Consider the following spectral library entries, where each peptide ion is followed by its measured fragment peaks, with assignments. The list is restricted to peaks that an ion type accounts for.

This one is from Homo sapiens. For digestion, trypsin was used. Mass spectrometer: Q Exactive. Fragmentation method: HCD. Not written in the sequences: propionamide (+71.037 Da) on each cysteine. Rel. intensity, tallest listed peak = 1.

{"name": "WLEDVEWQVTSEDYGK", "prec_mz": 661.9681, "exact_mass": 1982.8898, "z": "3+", "peaks": [[147.113, 0.259, "y1"], [159.092, 1.000, "W immonium"], [204.134, 0.209, "y2"], [272.174, 0.387, "a2"], [300.173, 0.094, "b2"], [332.108, 0.091, "SED internal"], [344.146, 0.091, "EDV internal"], [367.197, 0.303, "y3"], [482.222, 0.155, "y4"], [544.240, 0.094, "b4"], [611.265, 0.113, "y5"], [643.313, 0.111, "b5"], [698.296, 0.299, "y6"], [772.350, 0.189, "b6"], [799.346, 0.622, "y7"], [898.414, 0.356, "y8"], [1009.450, 0.141, "y9-NH3"]]}
Certainty: confident, 99%